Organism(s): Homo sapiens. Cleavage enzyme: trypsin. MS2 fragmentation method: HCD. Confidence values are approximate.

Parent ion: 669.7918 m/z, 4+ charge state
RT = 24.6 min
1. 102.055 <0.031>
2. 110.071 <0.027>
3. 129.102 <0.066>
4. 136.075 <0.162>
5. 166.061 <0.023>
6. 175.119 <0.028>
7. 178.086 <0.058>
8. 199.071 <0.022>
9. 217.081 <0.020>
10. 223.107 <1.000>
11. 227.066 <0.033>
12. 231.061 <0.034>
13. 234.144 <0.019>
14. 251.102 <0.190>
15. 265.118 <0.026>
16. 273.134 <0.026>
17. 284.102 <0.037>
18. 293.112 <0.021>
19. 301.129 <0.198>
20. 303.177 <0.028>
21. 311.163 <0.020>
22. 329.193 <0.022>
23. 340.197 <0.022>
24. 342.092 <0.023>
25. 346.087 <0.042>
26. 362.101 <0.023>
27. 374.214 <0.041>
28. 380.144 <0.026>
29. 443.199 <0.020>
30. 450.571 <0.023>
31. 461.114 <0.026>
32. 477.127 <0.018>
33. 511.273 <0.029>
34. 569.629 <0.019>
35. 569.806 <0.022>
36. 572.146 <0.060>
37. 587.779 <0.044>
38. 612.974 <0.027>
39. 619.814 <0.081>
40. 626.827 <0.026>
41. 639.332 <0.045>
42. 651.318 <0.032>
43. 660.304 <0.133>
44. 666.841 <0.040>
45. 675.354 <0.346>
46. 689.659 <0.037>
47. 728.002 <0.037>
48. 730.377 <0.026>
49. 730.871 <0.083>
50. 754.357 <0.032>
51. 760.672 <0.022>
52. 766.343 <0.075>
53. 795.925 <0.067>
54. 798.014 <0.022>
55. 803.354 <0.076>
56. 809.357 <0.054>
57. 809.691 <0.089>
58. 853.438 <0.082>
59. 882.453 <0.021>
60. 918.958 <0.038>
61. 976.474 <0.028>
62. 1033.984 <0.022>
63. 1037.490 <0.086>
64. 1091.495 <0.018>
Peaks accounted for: {"y1 +R": 175.119, "y3 +GA": 303.177, "y4 +A": 374.214, "y5 +H": 511.273, "y6 +Q": 639.332, "y7 +D": 754.357, "y8 +K": 882.453, "y10++ +KQ": 569.806, "y11++ +N": 626.827, "y12++ +P": 675.354, "y12+++": 450.571, "y14++ +LQ": 795.925, "y15++ +D": 853.438, "y16++ +M": 918.958, "y16+++": 612.974, "y17++ +D": 976.474, "y17+++": 651.318, "y18++ +D": 1033.984, "y18+++": 689.659, "y19++ +D": 1091.495, "y19+++": 728.002, "y20+++ +D": 766.343, "y21+++ +E": 809.357, "b2 +SY": 251.102, "b3 +E": 380.144, "y12-NH3++": 666.841, "y13-H2O++": 730.377, "y13-NH3++": 730.871, "a2": 223.107, "DD internal": 231.061, "YE-CO internal": 265.118, "YE internal": 293.112, "PNK internal": 340.197, "DDD internal": 346.087, "DDM internal": 362.101, "DDDD internal": 461.114, "DDDM internal": 477.127, "Imm-E": 102.055, "Imm-H": 110.071, "Imm-Y": 136.075, "y21+++ M+1": 809.691}
Peptide call: SYEDDDDMDLQPNKQKDQHAGAR 99%
Elemental formula: C108H166N34O44S; Monoisotopic mass: 2675.1518 Da; Precursor mass error: -5.1 ppm; Intensity explained: 73%; Residues whose order the peaks leave open: S1-Y2, L10-Q11, K14-Q15, G21-A22